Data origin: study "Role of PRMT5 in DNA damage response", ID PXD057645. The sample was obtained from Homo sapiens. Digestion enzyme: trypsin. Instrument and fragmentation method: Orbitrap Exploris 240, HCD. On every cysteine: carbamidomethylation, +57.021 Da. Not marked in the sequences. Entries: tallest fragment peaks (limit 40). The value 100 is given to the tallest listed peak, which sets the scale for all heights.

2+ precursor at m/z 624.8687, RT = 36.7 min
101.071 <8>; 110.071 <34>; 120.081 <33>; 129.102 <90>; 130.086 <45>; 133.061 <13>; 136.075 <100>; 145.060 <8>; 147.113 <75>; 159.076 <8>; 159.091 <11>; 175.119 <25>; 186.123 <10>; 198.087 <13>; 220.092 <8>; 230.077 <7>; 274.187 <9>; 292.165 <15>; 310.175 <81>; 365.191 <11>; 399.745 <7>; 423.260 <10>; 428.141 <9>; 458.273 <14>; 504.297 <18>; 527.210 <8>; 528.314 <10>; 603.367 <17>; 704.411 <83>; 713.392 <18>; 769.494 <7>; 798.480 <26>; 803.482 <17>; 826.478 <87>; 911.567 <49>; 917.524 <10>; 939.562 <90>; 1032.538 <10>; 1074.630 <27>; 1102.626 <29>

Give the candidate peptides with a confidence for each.
#1 STLRAPSLLYK (almost certain)

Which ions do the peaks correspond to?
129.102: y1-H2O, 130.086: y1-NH3, 136.075: imm(Y), 147.113: y1, 292.165: y2-H2O, 310.175: y2, 423.260: y3, 458.273: b4, 713.392: b7, 798.480: a8, 826.478: b8, 911.567: a9, 939.562: b9, 1074.630: a10, 1102.626: b10

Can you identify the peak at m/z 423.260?
It is y3 at m/z 423.260: the last 3 residues (LYK), charge 1+.

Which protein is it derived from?
Isoform 2 of Activating signal cointegrator 1 complex subunit 1 (ASCC1, Q8N9N2-2), residues 61 to 71.

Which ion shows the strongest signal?
The m/z 136.075 peak is imm(Y), meaning the immonium ion of tyrosine.